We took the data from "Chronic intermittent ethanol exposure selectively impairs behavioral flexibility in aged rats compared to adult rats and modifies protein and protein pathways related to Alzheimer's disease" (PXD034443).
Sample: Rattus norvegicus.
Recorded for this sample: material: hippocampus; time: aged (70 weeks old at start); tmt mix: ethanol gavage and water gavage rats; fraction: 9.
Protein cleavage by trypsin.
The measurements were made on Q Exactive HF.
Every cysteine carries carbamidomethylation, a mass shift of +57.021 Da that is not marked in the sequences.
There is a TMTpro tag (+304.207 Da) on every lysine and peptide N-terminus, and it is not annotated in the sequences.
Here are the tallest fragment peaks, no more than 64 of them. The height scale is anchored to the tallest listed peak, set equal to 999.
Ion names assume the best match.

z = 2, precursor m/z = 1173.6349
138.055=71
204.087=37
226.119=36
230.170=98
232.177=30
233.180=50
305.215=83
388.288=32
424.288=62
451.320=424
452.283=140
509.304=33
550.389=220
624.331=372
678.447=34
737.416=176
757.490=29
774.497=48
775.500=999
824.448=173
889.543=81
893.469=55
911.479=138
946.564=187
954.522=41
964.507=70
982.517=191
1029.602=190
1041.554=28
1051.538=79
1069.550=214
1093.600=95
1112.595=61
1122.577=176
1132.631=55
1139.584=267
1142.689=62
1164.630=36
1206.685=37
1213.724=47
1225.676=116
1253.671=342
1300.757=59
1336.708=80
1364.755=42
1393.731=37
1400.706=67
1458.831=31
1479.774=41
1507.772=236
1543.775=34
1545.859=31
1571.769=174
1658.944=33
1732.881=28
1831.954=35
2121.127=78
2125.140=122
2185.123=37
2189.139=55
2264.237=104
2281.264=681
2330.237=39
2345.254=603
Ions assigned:
- 451.320: y1+ +K
- 550.389: y2+ +V
- 678.447: y3+ +Q
- 775.500: y4+ +P
- 889.543: y5+ +N
- 946.564: y6+ +G
- 1093.600: y7+ +M[+15.9949]
- 1206.685: y8+ +I
- 1364.755: y10+ +SA
- 452.283: b1+ +F
- 509.304: b2+ +G
- 624.331: b3+ +D
- 737.416: b4+ +L
- 824.448: b5+ +S
- 911.479: b6+ +S
- 982.517: b7+ +A
- 1069.550: b8+ +S
- 1253.671: b10+ +AI
- 1400.706: b11+ +M[+15.9949]
- 1571.769: b13+ +GN
- 757.490: y4-H2O+
- 1029.602: y7-CH4SO+
- 1142.689: y8-CH4SO+
- 1213.724: y9-CH4SO+
- 1300.757: y10-CH4SO+
- 1458.831: y12-CH4SO+
- 1545.859: y13-CH4SO+
- 1658.944: y14-CH4SO+
- 893.469: b6-H2O+
- 964.507: b7-H2O+
- 1051.538: b8-H2O+
- 1122.577: b9-H2O+
- 1336.708: b11-CH4SO+
- 1393.731: b12-CH4SO+
- 1507.772: b13-CH4SO+
- 1732.881: b15-CH4SO+
- 1831.954: b16-CH4SO+
- 424.288: a1+
- 954.522: a7+
- 1041.554: a8+
- 1225.676: a10+
- 1543.775: a13+
- 1164.630: p-H2O++
- 226.119: int PQ
- 305.215: whole tag
Assignment: FGDLSSASAIM[+15.9949]GNPQVK
Probability correct: 99%
Mods: oxidation on M11; Elemental formula: C90[13C]14H170N22[15N]4O32S; Theoretical neutral mass: 2345.2546 Da; Bond coverage: 16 of 16; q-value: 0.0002; Neutral mass: 2345.255 Da; Residues the ladder does not order: none